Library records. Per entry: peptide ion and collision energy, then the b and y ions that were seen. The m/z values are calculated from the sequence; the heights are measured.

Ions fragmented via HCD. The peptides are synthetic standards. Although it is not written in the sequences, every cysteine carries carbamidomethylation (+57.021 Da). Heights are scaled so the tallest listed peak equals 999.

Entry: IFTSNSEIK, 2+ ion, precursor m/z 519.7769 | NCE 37
• {147.113, 210} y(1)
• {260.197, 230} y(2)
• {261.160, 240} b(2)
• {362.207, 30} b(3)
• {389.239, 60} y(3)
• {476.271, 180} y(4)
• {590.314, 150} y(5)
• {677.346, 340} y(6)
• {778.394, 999} y(7)
• {925.463, 380} y(8)

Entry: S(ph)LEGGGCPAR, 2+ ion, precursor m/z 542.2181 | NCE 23
• {175.119, 80} y(1)
• {281.090, 170} b(2)
• {343.209, 200} y(3)
• {402.177, 160} y(8)++
• {410.132, 240} b(3)
• {458.719, 20} y(9)++
• {467.154, 120} b(4)
• {503.239, 70} y(4)
• {560.261, 170} y(5)
• {617.282, 210} y(6)
• {674.304, 999} y(7)
• {741.227, 20} b(7)
• {803.346, 320} y(8)
• {916.431, 20} y(9)

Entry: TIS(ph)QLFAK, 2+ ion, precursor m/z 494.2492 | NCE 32
• {147.113, 500} y(1)
• {215.139, 529} b(2)
• {218.150, 490} y(2)
• {365.218, 809} y(3)
• {382.137, 70} b(3)
• {443.725, 80} y(7)++
• {478.302, 350} y(4)
• {606.361, 220} y(5)
• {773.359, 999} y(6)

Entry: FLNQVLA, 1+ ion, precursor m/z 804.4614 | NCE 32
• {203.139, 60} y(2)
• {261.160, 729} b(2)
• {375.203, 759} b(3)
• {430.266, 30} y(4)
• {503.261, 999} b(4)
• {602.330, 509} b(5)
• {715.414, 70} b(6)

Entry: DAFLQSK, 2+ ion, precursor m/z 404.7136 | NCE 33
• {147.113, 259} y(1)
• {187.071, 407} b(2)
• {234.145, 796} y(2)
• {311.682, 55} y(5)++
• {334.140, 92} b(3)
• {362.203, 462} y(3)
• {475.287, 999} y(4)
• {622.356, 777} y(5)
• {693.393, 37} y(6)

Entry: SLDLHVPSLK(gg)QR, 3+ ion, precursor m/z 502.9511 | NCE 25
• {175.119, 20} y(1)
• {201.123, 180} b(2)
• {273.161, 20} y(3)++
• {303.178, 90} y(2)
• {316.150, 40} b(3)
• {329.703, 30} y(4)++
• {333.184, 20} b(6)++
• {421.746, 160} y(6)++
• {471.280, 40} y(7)++
• {539.809, 90} y(8)++
• {545.315, 130} y(3)
• {566.293, 70} b(5)
• {596.352, 80} y(9)++
• {602.838, 20} b(10)++
• {653.865, 999} y(10)++
• {658.399, 40} y(4)
• {665.362, 100} b(6)
• {710.407, 70} y(11)++
• {745.432, 40} y(5)
• {842.484, 360} y(6)
• {849.446, 40} b(8)
• {941.553, 40} y(7)
• {962.531, 20} b(9)

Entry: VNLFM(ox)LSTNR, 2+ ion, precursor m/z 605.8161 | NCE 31
• {175.119, 50} y(1)
• {214.119, 999} b(2)
• {289.162, 50} y(2)
• {327.203, 310} b(3)
• {369.184, 40} y(6)++
• {390.210, 120} y(3)
• {442.718, 130} y(7)++
• {474.271, 40} b(4)
• {477.242, 390} y(4)
• {499.260, 60} y(8)++
• {556.282, 40} y(9)++
• {590.326, 490} y(5)
• {621.307, 20} b(5)
• {737.361, 609} y(6)
• {821.423, 80} b(7)
• {884.429, 739} y(7)
• {997.514, 390} y(8)
• {1111.556, 90} y(9)

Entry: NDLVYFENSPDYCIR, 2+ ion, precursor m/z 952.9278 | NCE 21
• {175.119, 60} y(1)
• {230.077, 130} b(2)
• {288.203, 40} y(2)
• {343.161, 829} b(3)
• {442.230, 619} b(4)
• {448.234, 120} y(3)
• {605.293, 210} b(5)
• {611.297, 60} y(4)
• {650.785, 20} y(10)++
• {726.324, 20} y(5)
• {732.317, 90} y(11)++
• {752.361, 120} b(6)
• {781.851, 70} y(12)++
• {823.377, 460} y(6)
• {838.393, 70} y(13)++
• {881.404, 90} b(7)
• {910.409, 250} y(7)
• {995.447, 50} b(8)
• {1024.452, 320} y(8)
• {1082.479, 160} b(9)
• {1153.494, 400} y(9)
• {1300.563, 559} y(10)
• {1457.622, 30} b(12)
• {1463.626, 999} y(11)
• {1562.694, 190} y(12)
• {1617.653, 10} b(13)
• {1675.778, 10} y(13)
• {1730.737, 20} b(14)

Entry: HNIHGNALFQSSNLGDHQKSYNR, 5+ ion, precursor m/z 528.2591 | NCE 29
• {175.119, 50} y(1)
• {251.630, 30} b(4)++
• {252.109, 40} b(2)
• {280.140, 20} b(5)++
• {289.162, 30} y(2)
• {337.162, 190} b(6)++
• {372.680, 999} b(7)++
• {378.193, 30} b(10)+++
• {398.209, 30} y(6)++
• {407.204, 50} b(11)+++
• {429.222, 849} b(8)++
• {444.553, 20} y(11)+++
• {452.225, 50} y(3)
• {466.738, 210} y(7)++
• {502.252, 50} b(4)
• {502.575, 30} y(13)+++
• {502.757, 420} b(9)++
• {511.923, 20} b(14)+++
• {524.252, 110} y(8)++
• {539.257, 190} y(4)
• {552.763, 659} y(9)++
• {566.786, 210} b(10)++
• {594.284, 20} y(15)+++
• {609.305, 430} y(10)++
• {610.302, 140} b(11)++
• {666.326, 509} y(11)++
• {667.352, 250} y(5)
• {673.316, 60} b(6)
• {709.842, 300} y(12)++
• {710.839, 90} b(13)++
• {744.354, 160} b(7)
• {753.358, 390} y(13)++
• {795.411, 60} y(6)
• {817.388, 20} y(14)++
• {857.438, 230} b(8)
• {932.470, 60} y(7)
• {1004.506, 40} b(9)
• {1104.518, 60} y(9)